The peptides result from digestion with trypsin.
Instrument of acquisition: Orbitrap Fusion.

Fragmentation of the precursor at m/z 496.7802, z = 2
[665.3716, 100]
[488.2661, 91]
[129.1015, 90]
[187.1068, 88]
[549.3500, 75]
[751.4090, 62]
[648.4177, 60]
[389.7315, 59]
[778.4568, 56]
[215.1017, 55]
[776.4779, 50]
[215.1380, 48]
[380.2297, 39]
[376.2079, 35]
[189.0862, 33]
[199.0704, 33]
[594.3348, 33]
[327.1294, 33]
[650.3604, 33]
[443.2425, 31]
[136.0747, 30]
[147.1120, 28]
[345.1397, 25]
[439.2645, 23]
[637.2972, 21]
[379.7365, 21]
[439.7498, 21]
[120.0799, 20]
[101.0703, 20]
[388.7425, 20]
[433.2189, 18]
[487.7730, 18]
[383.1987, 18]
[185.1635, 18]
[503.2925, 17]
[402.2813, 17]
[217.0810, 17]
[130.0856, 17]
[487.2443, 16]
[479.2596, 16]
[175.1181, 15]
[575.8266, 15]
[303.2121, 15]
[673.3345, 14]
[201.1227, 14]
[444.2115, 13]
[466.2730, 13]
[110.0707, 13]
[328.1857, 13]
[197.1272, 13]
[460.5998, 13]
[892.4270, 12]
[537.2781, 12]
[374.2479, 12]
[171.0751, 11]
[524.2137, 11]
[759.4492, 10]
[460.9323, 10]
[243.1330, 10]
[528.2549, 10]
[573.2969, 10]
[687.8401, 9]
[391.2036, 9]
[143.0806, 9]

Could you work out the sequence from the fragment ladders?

The precursor's neutral mass is 991.546 Da, given m/z 496.7802 and charge 2+.

Start at 19.018 (water plus a proton) and follow the y series from the C-terminus:
y1 147.1120: +128.0942 = K
y2 303.2121: +156.1001 = R
y3 466.2730: +163.0609 = Y
y4 594.3348: +128.0618 = Q
y5 665.3716: +71.0368 = A
y6 778.4568: +113.0852 = L/I
From the last y ion up to MH+: 214.10 = a mass that would fit D + V

Reading the b ions from the N-terminus, with a proton (1.007) as the start:
b2 215.1017: +214.0944 = a mass that would fit D + V
b3 328.1857: +113.0840 = L/I

That gives (214.0944 Da)LAQYRK; these steps do not settle the rest. L = Leu or Ile.

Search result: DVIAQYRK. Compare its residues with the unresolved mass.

214.0944 = DV (calculated 214.095)
Calculated mass 991.545 Da; observed 991.546 Da.

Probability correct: 0.99
Ion assignments: 147.1120 -> y1 | 303.2121 -> y2 | 466.2730 -> y3 | 594.3348 -> y4 | 665.3716 -> y5 | 778.4568 -> y6 | 389.7315 -> y6²⁺ | 439.2645 -> y7²⁺ | 215.1017 -> b2 | 328.1857 -> b3 | 129.1015 -> y1-H2O | 130.0856 -> y1-NH3 | 187.1068 -> a2 | 487.7730 -> parent-H2O²⁺ | 488.2661 -> parent-NH3²⁺ | 101.0703 -> imm. Q | 136.0747 -> imm. Y